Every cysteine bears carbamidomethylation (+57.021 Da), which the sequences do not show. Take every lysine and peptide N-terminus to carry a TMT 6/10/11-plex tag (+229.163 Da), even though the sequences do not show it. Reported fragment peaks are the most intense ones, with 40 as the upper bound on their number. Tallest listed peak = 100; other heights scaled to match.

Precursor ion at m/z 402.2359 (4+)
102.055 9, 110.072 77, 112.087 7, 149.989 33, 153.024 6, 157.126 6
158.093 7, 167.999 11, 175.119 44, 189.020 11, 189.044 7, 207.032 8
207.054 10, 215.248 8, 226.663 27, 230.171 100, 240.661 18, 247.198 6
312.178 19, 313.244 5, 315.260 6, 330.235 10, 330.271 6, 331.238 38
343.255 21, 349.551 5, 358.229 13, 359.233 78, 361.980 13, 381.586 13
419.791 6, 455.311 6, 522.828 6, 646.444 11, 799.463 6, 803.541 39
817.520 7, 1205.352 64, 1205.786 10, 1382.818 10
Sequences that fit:
#1 LHKAQEEHR, 99%
Modified residues: only the fixed ones
Elemental formula: C64[13C]8H118N20[15N]2O19
Theoretical neutral mass: 1604.9153 Da
Precursor mass error: -0.5 ppm
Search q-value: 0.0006
Protein: Stromal interaction molecule 1 (STIM1, Q13586)
Residues: 265-273
Organism: Homo sapiens
Fragment assignments: 102.055 E immonium; 110.072 H immonium; 112.087 R-NH3 immonium; 158.093 y1-NH3; 175.119 y1; 230.171 intact tag; 240.661 b2^2; 312.178 y2; 315.260 a1; 343.255 b1

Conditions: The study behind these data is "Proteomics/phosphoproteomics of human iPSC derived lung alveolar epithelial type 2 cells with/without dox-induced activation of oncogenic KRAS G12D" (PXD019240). organism=Homo sapiens. The sample: strain: iPSC line with NKX2-1 GFP and SFTPC tdTomato reporters; material: iPSC-derived alveolar epithelial type 2 cells; genotype: doxycycline-inducible KRAS G12D in AAVS1; extract: whole proteome; tmt mix: doxycycline vs vehicle. The proteins were cleaved with trypsin. Mass spectrometer used: Q Exactive HF-X. Note that fragments of known charge are reported as if singly charged.